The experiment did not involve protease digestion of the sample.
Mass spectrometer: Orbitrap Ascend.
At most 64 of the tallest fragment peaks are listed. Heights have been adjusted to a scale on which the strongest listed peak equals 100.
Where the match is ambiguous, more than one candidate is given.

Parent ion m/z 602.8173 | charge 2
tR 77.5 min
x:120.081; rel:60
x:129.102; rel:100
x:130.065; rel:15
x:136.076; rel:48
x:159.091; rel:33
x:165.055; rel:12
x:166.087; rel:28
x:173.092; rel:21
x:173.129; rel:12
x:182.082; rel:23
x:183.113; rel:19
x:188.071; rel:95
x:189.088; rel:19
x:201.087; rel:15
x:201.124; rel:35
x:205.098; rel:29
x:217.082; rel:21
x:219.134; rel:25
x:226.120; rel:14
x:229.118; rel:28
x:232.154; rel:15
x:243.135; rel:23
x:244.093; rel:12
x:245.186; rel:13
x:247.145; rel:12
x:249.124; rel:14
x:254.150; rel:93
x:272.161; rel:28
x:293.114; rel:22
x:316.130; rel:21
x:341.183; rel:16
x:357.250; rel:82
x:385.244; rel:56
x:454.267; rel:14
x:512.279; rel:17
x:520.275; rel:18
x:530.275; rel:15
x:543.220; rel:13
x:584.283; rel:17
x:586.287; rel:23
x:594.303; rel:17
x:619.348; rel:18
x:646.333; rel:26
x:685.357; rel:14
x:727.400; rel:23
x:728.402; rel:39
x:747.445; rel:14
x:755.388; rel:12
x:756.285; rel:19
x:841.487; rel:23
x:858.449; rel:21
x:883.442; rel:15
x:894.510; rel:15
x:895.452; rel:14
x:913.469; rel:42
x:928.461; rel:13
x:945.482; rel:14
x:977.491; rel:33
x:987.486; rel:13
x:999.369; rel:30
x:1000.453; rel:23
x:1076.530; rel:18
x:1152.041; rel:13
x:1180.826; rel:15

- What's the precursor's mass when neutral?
  Take the m/z, subtract 1.00728, multiply what remains by 2, and you get 1203.620 Da.

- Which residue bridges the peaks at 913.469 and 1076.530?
  Gap of 163.061 observed, consistent with residue mass 163.063 for tyrosine (Y).

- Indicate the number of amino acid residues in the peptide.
  Length: 9 residues.

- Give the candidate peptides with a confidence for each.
  1) KYLDVKFEY, secure, 99%

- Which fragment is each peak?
  120.081 -> imm F, 136.076 -> imm Y, 182.082 -> y1+, 293.114 -> y2-H2O+, 512.279 -> b8++, 520.275 -> b4+, 586.287 -> y4+, 594.303 -> parent-NH3++, 619.348 -> b5+, 685.357 -> y5+, 747.445 -> b6+, 894.510 -> b7+, 895.452 -> y7-H2O+, 913.469 -> y7+, 1076.530 -> y8+

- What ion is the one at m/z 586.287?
  At m/z 586.287: y4+, corresponding to the last 4 residues (KFEY), charge 1+.

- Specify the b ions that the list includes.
  b4, b5, b6, b7 and b8.

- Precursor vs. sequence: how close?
  m/z (calc) = 602.8161; error = +2.0 ppm.